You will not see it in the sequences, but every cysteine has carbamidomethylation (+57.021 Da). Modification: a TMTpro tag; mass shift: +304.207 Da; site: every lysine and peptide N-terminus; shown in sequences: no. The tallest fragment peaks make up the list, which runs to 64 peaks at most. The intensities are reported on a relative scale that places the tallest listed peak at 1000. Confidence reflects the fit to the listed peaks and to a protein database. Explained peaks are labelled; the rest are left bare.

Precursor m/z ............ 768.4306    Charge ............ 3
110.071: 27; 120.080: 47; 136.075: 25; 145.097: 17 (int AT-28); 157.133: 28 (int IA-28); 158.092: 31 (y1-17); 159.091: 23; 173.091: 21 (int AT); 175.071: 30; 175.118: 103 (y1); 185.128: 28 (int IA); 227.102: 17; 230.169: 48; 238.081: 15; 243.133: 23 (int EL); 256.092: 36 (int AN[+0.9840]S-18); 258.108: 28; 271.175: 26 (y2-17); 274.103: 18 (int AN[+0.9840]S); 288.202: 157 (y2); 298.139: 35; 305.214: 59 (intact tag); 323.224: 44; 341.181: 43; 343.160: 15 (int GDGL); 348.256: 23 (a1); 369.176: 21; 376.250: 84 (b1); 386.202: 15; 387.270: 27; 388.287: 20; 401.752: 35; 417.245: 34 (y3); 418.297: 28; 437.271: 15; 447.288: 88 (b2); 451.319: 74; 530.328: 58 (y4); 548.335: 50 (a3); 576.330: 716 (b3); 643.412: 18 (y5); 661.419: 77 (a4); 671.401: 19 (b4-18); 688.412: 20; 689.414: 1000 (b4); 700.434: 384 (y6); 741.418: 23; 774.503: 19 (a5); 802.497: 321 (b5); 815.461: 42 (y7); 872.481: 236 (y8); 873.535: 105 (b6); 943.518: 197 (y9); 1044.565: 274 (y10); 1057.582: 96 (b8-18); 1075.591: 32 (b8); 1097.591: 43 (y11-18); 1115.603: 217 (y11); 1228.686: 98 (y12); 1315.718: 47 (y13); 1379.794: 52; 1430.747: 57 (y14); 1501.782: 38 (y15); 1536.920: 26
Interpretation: AAELIAN[+0.9840]SLATAGDGLIELR (prob. 99%)
Mods: deamidation on N7
Formula: C94[13C]7H172N24[15N]2O34
Monoisotopic mass: 2302.2705 Da
Precursor error: -0.2 ppm
Share of listed intensity explained: 87%
Bond coverage: 19 of 19
Measured neutral mass: 2302.270 Da
Residues whose order the peaks leave open: none

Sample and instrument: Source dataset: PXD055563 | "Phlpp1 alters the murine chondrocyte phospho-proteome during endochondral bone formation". Material from Mus musculus was analysed. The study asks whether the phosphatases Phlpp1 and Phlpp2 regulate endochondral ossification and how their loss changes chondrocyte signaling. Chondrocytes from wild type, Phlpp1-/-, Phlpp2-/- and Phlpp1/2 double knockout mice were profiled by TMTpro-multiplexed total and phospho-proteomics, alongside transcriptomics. Enzyme used for proteolysis: trypsin. Mass spectrometer used: Orbitrap Fusion Lumos.